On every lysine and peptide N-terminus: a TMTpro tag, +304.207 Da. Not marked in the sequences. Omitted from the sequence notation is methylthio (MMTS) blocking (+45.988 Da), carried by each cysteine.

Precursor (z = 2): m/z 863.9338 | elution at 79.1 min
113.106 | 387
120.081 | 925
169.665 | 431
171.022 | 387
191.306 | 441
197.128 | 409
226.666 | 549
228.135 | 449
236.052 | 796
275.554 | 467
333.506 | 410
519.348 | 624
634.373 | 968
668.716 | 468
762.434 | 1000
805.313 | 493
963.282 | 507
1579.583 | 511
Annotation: b2 = 519.348, b3 = 634.373, b4 = 762.434
Possible peptides:
1) TLDQTLNELNCI (prob. 40%)
Neutral mass: 1725.853 Da

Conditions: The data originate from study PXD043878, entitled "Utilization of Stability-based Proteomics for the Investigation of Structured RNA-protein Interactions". Organism(s): Homo sapiens. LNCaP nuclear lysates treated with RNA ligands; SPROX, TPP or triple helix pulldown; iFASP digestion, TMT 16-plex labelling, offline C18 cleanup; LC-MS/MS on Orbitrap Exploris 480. Recorded for this sample: strain: LNCaP; material: nuclear lysate. Proteolytic enzyme: trypsin. Fragmentation by HCD; spectra measured on Orbitrap Exploris 480.